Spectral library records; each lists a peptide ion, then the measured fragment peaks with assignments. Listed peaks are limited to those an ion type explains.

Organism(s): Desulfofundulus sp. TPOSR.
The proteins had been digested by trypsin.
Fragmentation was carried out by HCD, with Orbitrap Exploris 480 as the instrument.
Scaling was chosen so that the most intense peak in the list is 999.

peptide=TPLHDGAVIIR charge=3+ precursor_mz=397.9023
(401.289 : 999) y3+
(440.755 : 808) y8++
(743.443 : 507) y7+
(288.207 : 503) y2+
(175.120 : 439) y1+
(500.356 : 421) y4+
(110.072 : 413) Imm-H
(628.415 : 343) y6+
(591.293 : 260) internal-PLHDGA
(199.110 : 237) b2+
(545.824 : 234) y10++
(171.114 : 200) a2+
(880.515 : 165) y8+
(497.301 : 159) y9++
(692.342 : 158) b7+
(674.335 : 131) b7-H2O+
(520.254 : 105) internal-PLHDG
(302.151 : 103) b6-H2O++
(621.292 : 103) b6+
(201.147 : 92) y3++
(271.177 : 92) y2-NH3+
(251.151 : 87) internal-LH
Match confidence: 99%

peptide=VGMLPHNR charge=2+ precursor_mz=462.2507
(523.275 : 999) y4+
(104.053 : 330) Imm-M
(288.139 : 220) b3+
(824.421 : 204) y7+
(110.072 : 162) Imm-H
(262.141 : 144) y4++
(636.362 : 136) y5+
(175.119 : 101) y1+
(767.398 : 82) y6+
(129.103 : 75) a2+
(506.248 : 73) y4-NH3+
(426.223 : 69) y3+
(157.098 : 61) b2+
(412.716 : 50) y7++
(318.684 : 48) y5++
(217.138 : 44) internal-ML-CO
(373.230 : 44) a4+
(235.120 : 27) internal-PH
(189.070 : 27) internal-GM
(302.155 : 19) internal-GML
(245.135 : 18) internal-ML
(161.075 : 17) internal-GM-CO
(409.196 : 14) y3-NH3+
(401.223 : 12) b4+
(260.144 : 12) a3+
(505.267 : 10) y4-H2O+
Match confidence: 99%

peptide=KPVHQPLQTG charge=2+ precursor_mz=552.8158
(862.436 : 999) y8-NH3+
(431.723 : 309) y8-NH3++
(800.480 : 261) b7+
(590.343 : 253) b5+
(177.088 : 237) y2+
(464.774 : 228) b8++
(400.745 : 215) b7++
(101.072 : 152) Imm-Q
(544.807 : 139) precursor-NH3++ isotope
(515.290 : 135) y5+
(544.303 : 130) precursor-NH3++
(242.152 : 115) internal-LQ
(287.136 : 98) y3-H2O+
(543.807 : 91) precursor-H2O++
(928.539 : 90) b8+
(456.261 : 84) b8-NH3++
(110.072 : 77) Imm-H
(266.127 : 69) internal-HQ
(573.322 : 65) b5-NH3+
(344.202 : 63) b6++
(339.206 : 61) internal-QPL
(211.144 : 55) internal-PL
(498.260 : 55) y5-NH3+
(295.676 : 54) b5++
(572.329 : 53) b5-H2O+
(783.463 : 52) b7-NH3+
(763.383 : 50) y7-NH3+
(305.148 : 50) y3+
(325.227 : 49) b3+
(497.273 : 48) y5-H2O+
(183.151 : 46) internal-PL-CO
(976.532 : 44) y9+
(159.077 : 44) y2-H2O+
(307.215 : 43) b3-H2O+
(672.388 : 39) internal-PVHQPL
(506.788 : 36) b9-NH3++
Match confidence: 99%